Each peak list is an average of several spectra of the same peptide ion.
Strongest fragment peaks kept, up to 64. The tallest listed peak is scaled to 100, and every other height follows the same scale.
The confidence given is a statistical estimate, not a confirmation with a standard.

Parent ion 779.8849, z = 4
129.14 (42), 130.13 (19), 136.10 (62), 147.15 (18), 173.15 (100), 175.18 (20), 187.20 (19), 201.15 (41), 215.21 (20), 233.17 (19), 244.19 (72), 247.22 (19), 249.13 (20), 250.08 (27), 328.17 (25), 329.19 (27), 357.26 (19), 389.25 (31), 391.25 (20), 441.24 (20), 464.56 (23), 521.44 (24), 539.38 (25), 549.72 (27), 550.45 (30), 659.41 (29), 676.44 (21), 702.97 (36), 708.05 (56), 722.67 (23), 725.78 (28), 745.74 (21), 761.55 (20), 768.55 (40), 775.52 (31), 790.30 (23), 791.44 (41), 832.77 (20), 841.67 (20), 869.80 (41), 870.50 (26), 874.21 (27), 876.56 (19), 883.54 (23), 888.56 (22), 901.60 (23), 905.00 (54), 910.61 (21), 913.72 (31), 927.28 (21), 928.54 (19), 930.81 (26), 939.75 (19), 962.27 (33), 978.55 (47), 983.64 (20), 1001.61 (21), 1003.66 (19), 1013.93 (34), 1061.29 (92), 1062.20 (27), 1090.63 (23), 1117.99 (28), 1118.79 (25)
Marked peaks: 129.14: y1-H2O, 136.10: imm(Y), 147.15: y1, 173.15: a2, 201.15: b2, 244.19: y2, 329.19: b3, 357.26: y3, 441.24: y4-NH3, 521.44: y9^2+, 659.41: y6-NH3, 676.44: y6, 708.05: y20^3+, 775.52: precursor-H2O^4+, 791.44: y7, 841.67: y15^2+, 869.80: y16^2+, 928.54: y8, 962.27: y18^2+, 978.55: b8-H2O, 1061.29: y20^2+, 1117.99: y21^2+
Top hit: SIQYNYLNPTAIGHSLGMDIHDSMTLPK, 99%
Theoretical neutral mass: 3115.5107 Da
Cleavages seen: 14 of 27

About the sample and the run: The sample analysed here came from Zea mays. MS/MS fragmentation: HCD. Low-resolution MS/MS; allow 0.5 m/z on fragment masses.